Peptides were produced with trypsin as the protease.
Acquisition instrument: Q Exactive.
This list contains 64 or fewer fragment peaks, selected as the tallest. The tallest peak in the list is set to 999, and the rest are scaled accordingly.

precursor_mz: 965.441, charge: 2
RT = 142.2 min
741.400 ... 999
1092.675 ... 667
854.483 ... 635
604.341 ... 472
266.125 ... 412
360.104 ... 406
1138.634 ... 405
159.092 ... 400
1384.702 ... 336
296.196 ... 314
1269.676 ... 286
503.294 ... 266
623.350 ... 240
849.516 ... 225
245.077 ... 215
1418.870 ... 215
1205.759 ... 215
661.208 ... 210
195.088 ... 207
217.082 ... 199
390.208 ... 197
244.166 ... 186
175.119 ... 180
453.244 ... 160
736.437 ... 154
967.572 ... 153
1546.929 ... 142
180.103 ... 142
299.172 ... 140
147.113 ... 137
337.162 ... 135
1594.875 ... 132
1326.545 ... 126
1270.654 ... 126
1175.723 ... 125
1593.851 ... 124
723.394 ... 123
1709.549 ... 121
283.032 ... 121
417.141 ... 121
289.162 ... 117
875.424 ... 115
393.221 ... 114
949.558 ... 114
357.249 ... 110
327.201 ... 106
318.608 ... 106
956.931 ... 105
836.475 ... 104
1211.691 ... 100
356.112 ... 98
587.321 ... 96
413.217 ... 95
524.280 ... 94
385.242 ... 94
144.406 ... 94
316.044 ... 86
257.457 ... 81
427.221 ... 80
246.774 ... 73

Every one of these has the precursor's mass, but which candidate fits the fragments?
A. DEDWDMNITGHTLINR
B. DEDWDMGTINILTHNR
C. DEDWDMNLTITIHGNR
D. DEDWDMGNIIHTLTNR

Candidate D.

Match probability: 99%
Matched peaks:
imm(W) 159.09
y1 175.12
a2 217.08
b2 245.08
y2 289.16
b3 360.10
y3 390.21
internal-DWD 417.14
internal-HTLT 453.24
y4 503.29
y5 604.34
b5 661.21
y6-H2O 723.39
y6 741.40
y7-H2O 836.48
y7 854.48
y8-H2O 949.56
prec-NH3^2 956.93
y8 967.57
y10 1138.63
y11 1269.68
b11 1326.55
y12 1384.70
Likely co-fragmented peptide: VTIAQGGVLPNIQAVLLPK, 2+, precursor 966.09. Ions: y1 147.11, y2 244.17, y3 357.25, b4 385.24, y10 1092.68, y11 1205.76, y14 1418.87, y15 1546.93